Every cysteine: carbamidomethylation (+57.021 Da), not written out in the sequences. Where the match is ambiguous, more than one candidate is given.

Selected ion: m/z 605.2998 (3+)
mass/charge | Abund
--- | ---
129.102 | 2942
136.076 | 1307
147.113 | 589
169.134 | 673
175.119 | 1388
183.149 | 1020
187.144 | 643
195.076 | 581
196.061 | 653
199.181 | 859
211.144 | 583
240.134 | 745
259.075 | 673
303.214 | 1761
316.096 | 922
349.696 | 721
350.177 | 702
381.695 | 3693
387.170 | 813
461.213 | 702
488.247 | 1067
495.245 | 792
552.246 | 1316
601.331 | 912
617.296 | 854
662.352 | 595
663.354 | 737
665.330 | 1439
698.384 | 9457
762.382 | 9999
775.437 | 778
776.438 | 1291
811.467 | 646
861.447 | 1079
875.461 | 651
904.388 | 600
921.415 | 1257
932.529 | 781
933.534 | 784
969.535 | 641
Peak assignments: no assignments
Proposed peptide: unassigned
Precursor neutral mass: 1812.878 Da

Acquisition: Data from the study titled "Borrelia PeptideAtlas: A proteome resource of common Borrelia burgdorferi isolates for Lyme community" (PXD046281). The analysed material came from Borreliella burgdorferi. Sample conditions: run type: fraction series; strain: B31-5A4; extract: total proteome, high pH reversed-phase fractionation; fraction: fraction 5.